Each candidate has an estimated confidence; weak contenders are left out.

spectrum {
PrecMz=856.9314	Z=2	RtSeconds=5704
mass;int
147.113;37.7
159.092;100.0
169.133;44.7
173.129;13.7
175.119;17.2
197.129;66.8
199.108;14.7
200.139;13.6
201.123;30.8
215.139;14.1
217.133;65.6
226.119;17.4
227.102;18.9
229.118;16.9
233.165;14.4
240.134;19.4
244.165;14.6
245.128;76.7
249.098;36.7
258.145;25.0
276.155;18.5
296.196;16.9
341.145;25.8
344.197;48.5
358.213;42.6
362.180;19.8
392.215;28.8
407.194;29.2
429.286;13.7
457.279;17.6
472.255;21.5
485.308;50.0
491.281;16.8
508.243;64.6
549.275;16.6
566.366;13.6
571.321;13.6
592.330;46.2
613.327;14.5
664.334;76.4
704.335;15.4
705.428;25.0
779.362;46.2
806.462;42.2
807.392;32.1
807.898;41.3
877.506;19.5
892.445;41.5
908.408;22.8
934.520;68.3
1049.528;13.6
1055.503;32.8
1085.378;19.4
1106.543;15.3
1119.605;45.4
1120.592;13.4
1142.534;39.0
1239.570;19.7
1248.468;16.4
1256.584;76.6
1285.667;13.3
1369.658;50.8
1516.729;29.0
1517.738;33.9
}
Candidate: VPFLNSYIDGVTMEK (99%)
Modifications: none
Calculated mass: 1711.8491 Da
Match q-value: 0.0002
Neutral mass: 1711.848 Da
Order taken from the database: none
Fragment ions:
147.113 y1
169.133 a2
173.129 internal VT-CO
197.129 b2
201.123 internal VT
217.133 internal PF-CO
229.118 internal ID
245.128 internal PF
258.145 y2-H2O
276.155 y2
344.197 b3
358.213 internal PFL
407.194 y3
429.286 a4
457.279 b4
472.255 internal PFLN
508.243 y4
571.321 b5
664.334 y6
779.362 y7
807.392 y14++
807.898 y14++ isotope
892.445 y8
1049.528 b9
1055.503 y9
1106.543 b10
1142.534 y10
1239.570 y11-NH3
1256.584 y11
1369.658 y12
1516.729 y13
1517.738 y13 isotope

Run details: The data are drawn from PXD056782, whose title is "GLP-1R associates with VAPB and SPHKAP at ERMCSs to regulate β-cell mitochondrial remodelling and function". In terms of species, the sample is from Rattus norvegicus. The peptides come from proteins digested with trypsin. The instrument in this experiment was Q Exactive; ions were fragmented by HCD.